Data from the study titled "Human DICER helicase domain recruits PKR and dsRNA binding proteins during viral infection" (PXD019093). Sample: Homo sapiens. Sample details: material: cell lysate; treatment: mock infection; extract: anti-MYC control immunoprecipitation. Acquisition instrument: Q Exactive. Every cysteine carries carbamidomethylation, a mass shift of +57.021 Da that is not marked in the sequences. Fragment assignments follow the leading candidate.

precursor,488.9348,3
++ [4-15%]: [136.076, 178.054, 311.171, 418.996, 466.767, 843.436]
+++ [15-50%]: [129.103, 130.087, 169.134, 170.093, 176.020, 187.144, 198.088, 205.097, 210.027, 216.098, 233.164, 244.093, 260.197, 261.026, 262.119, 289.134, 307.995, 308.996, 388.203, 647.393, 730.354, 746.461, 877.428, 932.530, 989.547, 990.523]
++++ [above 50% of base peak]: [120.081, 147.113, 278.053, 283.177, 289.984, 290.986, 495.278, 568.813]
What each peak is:
* 120.081 = immonium F
* 129.103 = y1-H2O
* 130.087 = y1-NH3
* 147.113 = y1
* 198.088 = b3-H2O
* 205.097 = internal FG
* 216.098 = b3
* 244.093 = internal GGE
* 260.197 = y2
* 262.119 = internal FGG
* 289.134 = internal CK
* 311.171 = b4-H2O
* 388.203 = internal VCK
* 466.767 = y8²⁺
* 495.278 = y9²⁺
* 568.813 = y10²⁺
* 647.393 = y5
* 746.461 = y6
* 932.530 = y8
* 989.547 = y9
Interpretation: GGTLFGGEVCKVIK
Est. probability: 0.99
Other possibilities: none found
Monoisotopic mass: 1463.7806 Da
Mass error: +1.3 ppm
Intensity explained: 54%
Taxon: Homo sapiens
Observed mass: 1463.783 Da